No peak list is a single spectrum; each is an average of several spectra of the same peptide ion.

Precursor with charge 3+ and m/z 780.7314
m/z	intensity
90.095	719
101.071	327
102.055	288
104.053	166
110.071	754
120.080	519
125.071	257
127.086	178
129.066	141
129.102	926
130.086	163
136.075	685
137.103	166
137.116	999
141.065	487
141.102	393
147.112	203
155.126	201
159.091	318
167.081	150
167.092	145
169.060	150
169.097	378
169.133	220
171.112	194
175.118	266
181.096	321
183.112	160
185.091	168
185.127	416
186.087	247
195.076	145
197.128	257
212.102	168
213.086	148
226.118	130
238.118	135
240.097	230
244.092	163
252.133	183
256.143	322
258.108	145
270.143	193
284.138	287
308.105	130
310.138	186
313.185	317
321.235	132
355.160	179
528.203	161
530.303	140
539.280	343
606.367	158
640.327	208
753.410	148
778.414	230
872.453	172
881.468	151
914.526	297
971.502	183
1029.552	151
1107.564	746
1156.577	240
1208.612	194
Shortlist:
1) APTEPSAGGEVK(+8.01)TPEQLTPEQR(+10.01) 99%
Explained intensity: 29%
Bond coverage: 11 of 21
From protein: Cell division protein FtsN (ftsN, P29131)
Location: 98-119
Protein's organism: Escherichia coli
Order not shown by the fragments: A1-P2, P5-K12, P14-E15, P19-E20
Interpreted peaks:
y1 185.127
y2 313.185
y4 539.280
y5 640.327
y6 753.410
y7 881.468
y9 1107.564
y10 1208.612
y18²⁺ 971.502
b2 169.097
b3 270.143
b3-H2O 252.133
a2 141.102
internal AGG 186.087
internal GGE 244.092
internal PEQ 355.160
Imm-Q 101.071
Imm-E 102.055

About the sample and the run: The sample originates from Escherichia coli. Fragmented using HCD.